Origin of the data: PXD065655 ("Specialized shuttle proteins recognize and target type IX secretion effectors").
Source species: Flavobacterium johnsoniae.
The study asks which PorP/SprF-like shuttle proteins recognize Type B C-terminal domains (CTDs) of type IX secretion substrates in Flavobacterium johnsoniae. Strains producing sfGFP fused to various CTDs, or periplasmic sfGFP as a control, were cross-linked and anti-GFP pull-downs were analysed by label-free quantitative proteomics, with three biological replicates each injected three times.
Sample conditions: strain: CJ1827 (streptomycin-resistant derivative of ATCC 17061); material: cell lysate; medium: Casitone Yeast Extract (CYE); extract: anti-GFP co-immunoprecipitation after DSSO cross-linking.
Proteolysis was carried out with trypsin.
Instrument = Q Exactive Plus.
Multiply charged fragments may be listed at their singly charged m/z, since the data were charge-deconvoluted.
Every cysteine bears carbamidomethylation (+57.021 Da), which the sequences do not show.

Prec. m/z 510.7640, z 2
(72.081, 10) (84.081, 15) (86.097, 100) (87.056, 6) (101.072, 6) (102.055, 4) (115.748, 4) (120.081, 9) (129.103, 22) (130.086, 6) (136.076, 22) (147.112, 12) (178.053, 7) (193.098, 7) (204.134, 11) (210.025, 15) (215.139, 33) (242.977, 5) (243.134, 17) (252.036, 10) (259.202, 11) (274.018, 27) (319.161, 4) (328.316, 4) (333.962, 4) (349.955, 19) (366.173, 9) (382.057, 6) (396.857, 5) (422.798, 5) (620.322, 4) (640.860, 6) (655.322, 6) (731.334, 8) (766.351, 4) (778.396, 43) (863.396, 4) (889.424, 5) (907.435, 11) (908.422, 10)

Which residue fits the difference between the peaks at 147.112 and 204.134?
The gap equals 57.022 and corresponds to glycine (G), which has a residue mass of 57.021.

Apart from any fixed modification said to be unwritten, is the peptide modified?
Negative.

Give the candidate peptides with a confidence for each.
IEGTTSLDGK 99%

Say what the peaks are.
147.11: y1, 204.13: y2, 319.16: y3, 620.32: y6, 778.40: y8, 907.44: y9, 243.13: b2, 129.10: y1-H2O, 130.09: y1-NH3, 889.42: y9-H2O, 215.14: a2, 84.08: immonium K-NH3, 86.10: immonium L/I, 102.06: immonium E

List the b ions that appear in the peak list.
b2.